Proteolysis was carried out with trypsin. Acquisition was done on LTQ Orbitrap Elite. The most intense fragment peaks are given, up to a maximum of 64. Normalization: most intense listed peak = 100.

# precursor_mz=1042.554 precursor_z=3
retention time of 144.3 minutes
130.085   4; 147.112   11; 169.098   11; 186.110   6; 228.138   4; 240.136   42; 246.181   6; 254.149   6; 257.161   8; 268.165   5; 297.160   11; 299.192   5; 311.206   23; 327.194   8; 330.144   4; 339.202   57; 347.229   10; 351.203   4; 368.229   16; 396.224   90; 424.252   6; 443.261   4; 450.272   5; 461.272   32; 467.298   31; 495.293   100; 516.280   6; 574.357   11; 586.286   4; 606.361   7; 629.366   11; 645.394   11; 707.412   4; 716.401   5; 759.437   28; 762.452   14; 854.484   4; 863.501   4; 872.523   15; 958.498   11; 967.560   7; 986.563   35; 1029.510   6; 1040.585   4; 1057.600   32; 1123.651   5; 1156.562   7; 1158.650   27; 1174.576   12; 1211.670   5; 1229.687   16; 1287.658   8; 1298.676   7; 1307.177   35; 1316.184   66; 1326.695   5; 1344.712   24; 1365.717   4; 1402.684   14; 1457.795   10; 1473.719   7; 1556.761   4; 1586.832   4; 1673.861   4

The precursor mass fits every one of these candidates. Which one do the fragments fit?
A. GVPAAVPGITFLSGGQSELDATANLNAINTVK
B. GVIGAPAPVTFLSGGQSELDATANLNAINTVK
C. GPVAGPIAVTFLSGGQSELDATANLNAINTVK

Result: A, GVPAAVPGITFLSGGQSELDATANLNAINTVK.

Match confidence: firm, 99%
Fragment assignments:
147.112,y1 +K
246.181,y2 +V
347.229,y3 +T
461.272,y4 +N
574.357,y5 +I
645.394,y6 +A
759.437,y7 +N
872.523,y8 +L
986.563,y9 +N
1057.600,y10 +A
1158.650,y11 +T
1229.687,y12 +A
1344.712,y13 +D
1457.795,y14 +L
1586.832,y15 +E
1673.861,y16 +S
958.498,y19 2+ +GGQ
1316.184,y26 2+
1365.717,y27 2+ +V
254.149,b3 +GVP
396.224,b5 +AA
495.293,b6 +V
762.452,b9 +PGI
863.501,b10 +T
1123.651,b12 +FL
130.085,y1-NH3
443.261,y4-H2O
1211.670,y12-H2O
1326.695,y13-H2O
1307.177,y26-H2O 2+
368.229,a5
467.298,a6
169.098,int PA
240.136,int PAA
268.165,int VPA
339.202,int VPAA
516.280,int PGITF
629.366,int PGITFL